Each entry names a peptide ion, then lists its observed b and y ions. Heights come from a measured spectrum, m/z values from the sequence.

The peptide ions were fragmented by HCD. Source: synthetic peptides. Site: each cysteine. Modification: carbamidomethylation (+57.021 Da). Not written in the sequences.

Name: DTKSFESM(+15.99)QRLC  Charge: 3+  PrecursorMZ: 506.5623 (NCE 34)
m/z 179.048 intensiteit 759 y1
m/z 217.082 intensiteit 150 b2
m/z 292.133 intensiteit 190 y2
m/z 345.177 intensiteit 60 b3
m/z 362.167 intensiteit 60 y5++
m/z 398.180 intensiteit 10 b7++
m/z 405.683 intensiteit 30 y6++
m/z 432.209 intensiteit 180 b4
m/z 448.234 intensiteit 360 y3
m/z 576.292 intensiteit 999 y4
m/z 579.277 intensiteit 160 b5
m/z 613.777 intensiteit 70 b10++
m/z 651.302 intensiteit 70 y10++
m/z 670.319 intensiteit 20 b11++
m/z 708.320 intensiteit 120 b6
m/z 723.328 intensiteit 170 y5
m/z 795.352 intensiteit 70 b7
m/z 810.360 intensiteit 160 y6
m/z 939.402 intensiteit 20 y7
m/z 1173.503 intensiteit 10 y9

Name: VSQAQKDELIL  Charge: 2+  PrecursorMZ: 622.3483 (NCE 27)
m/z 132.102 intensiteit 140 y1
m/z 187.108 intensiteit 130 b2
m/z 245.186 intensiteit 260 y2
m/z 315.166 intensiteit 120 b3
m/z 386.203 intensiteit 60 b4
m/z 443.717 intensiteit 120 b8++
m/z 500.259 intensiteit 150 b9++
m/z 514.262 intensiteit 70 b5
m/z 529.298 intensiteit 20 y9++
m/z 556.801 intensiteit 40 b10++
m/z 642.357 intensiteit 20 b6
m/z 730.435 intensiteit 40 y6
m/z 757.384 intensiteit 40 b7
m/z 858.493 intensiteit 40 y7
m/z 886.427 intensiteit 330 b8
m/z 929.530 intensiteit 100 y8
m/z 999.511 intensiteit 999 b9
m/z 1057.589 intensiteit 50 y9
m/z 1112.595 intensiteit 100 b10

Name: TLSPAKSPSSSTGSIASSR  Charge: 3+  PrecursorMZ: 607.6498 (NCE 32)
m/z 175.119 intensiteit 50 y1
m/z 215.139 intensiteit 829 b2
m/z 262.151 intensiteit 40 y2
m/z 267.156 intensiteit 30 y5++
m/z 302.171 intensiteit 260 b3
m/z 349.183 intensiteit 200 y3
m/z 389.706 intensiteit 30 y8++
m/z 420.220 intensiteit 729 y4
m/z 435.240 intensiteit 70 b9++
m/z 470.261 intensiteit 10 b5
m/z 533.304 intensiteit 260 y5
m/z 568.781 intensiteit 80 y12++
m/z 612.297 intensiteit 50 y13++
m/z 620.336 intensiteit 290 y6
m/z 644.823 intensiteit 20 b14++
m/z 676.344 intensiteit 170 y14++
m/z 677.358 intensiteit 689 y7
m/z 685.388 intensiteit 50 b7
m/z 711.863 intensiteit 100 y15++
m/z 760.389 intensiteit 709 y16++
m/z 778.405 intensiteit 260 y8
m/z 780.399 intensiteit 10 b17++
m/z 803.905 intensiteit 999 y17++
m/z 865.437 intensiteit 150 y9
m/z 869.473 intensiteit 30 b9
m/z 952.469 intensiteit 80 y10
m/z 956.505 intensiteit 30 b10
m/z 1039.501 intensiteit 50 y11
m/z 1043.537 intensiteit 30 b11
m/z 1136.554 intensiteit 490 y12
m/z 1223.586 intensiteit 300 y13
m/z 1351.681 intensiteit 10 y14
m/z 1422.718 intensiteit 10 y15

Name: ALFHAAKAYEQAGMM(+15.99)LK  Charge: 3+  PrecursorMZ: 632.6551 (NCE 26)
m/z 147.113 intensiteit 105 y1
m/z 185.128 intensiteit 210 b2
m/z 469.256 intensiteit 105 b4
m/z 538.273 intensiteit 105 y4
m/z 540.293 intensiteit 158 b5
m/z 551.788 intensiteit 158 b10++
m/z 595.294 intensiteit 421 y5
m/z 611.330 intensiteit 999 b6
m/z 615.817 intensiteit 105 b11++
m/z 643.318 intensiteit 53 y11++
m/z 651.336 intensiteit 158 b12++
m/z 666.331 intensiteit 368 y6
m/z 678.836 intensiteit 263 y12++
m/z 679.846 intensiteit 158 b13++
m/z 714.355 intensiteit 579 y13++
m/z 739.425 intensiteit 53 b7
m/z 782.884 intensiteit 526 y14++
m/z 794.390 intensiteit 263 y7
m/z 818.884 intensiteit 105 b15++
m/z 856.418 intensiteit 368 y15++
m/z 923.432 intensiteit 158 y8